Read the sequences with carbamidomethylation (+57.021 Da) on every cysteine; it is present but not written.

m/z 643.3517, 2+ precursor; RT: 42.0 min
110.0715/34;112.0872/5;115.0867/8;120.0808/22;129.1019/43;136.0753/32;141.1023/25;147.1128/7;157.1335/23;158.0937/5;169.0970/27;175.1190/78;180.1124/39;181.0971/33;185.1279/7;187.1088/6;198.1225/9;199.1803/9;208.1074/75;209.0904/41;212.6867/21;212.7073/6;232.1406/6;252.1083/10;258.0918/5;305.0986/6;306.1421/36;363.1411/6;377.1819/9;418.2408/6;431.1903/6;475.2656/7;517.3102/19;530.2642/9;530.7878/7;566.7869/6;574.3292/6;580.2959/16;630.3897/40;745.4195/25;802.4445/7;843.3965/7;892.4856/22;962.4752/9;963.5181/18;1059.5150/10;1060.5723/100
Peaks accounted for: 112.0872 [immonium R-NH3]; 158.0937 [y1-NH3]; 175.1190 [y1]; 199.1803 [a2]; 232.1406 [y2]; 475.2656 [y4]; 530.2642 [y9++]; 574.3292 [y5]; 802.4445 [y7]; 962.4752 [y8]; 1059.5150 [y9]
Rank 1: IIPCLDVKDGR
How sure: confident, 99%
Alternative assignments: none found
Mods: only the fixed ones | Formula: C55H96N16O17S | Calculated mass: 1284.6860 Da | Matched intensity: 16% | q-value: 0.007 | Neutral mass: 1284.689 Da | Residues whose order the peaks leave open: L5-D6, K8-D9

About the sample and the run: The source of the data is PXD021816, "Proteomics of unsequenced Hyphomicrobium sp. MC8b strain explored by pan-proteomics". Origin (species): Hyphomicrobium sp. MC8b. Digestion: trypsin. Spectra from Q Exactive HF.